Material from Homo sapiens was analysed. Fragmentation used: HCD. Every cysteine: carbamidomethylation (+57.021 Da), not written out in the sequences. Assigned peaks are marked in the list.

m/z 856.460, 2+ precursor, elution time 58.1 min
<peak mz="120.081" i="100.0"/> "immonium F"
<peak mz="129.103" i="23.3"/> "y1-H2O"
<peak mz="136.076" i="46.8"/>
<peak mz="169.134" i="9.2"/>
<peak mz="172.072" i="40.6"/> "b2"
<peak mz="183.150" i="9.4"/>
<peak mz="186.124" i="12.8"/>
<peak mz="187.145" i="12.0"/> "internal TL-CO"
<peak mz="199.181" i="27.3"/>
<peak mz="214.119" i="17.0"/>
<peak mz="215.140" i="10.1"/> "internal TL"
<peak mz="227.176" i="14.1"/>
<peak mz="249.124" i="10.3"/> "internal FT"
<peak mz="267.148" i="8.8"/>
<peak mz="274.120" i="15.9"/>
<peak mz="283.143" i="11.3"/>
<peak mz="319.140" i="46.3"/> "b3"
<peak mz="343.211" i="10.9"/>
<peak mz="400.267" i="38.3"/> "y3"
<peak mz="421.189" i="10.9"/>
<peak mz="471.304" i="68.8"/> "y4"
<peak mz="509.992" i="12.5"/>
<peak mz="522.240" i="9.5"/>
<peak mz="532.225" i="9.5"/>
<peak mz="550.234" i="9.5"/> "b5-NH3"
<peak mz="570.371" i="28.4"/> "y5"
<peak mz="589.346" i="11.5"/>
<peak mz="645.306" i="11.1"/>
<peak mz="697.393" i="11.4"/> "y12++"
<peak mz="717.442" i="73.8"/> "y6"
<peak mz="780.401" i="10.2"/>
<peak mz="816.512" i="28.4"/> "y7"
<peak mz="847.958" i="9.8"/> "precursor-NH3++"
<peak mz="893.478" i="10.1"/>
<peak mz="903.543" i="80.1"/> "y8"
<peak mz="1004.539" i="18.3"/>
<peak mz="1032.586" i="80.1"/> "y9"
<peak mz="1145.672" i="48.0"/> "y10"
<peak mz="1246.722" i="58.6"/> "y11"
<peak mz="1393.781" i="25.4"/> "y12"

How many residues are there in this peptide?
Its length is 15 residues.

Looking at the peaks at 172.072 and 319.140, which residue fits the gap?
A difference of 147.068 is observed; it matches phenylalanine (F), residue mass 147.068.

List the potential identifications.
- GNFFTLESVFVAPRK | confident, 99%

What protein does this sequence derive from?
Cerebellin-4 (CBLN4, Q9NTU7), residues 103 to 117.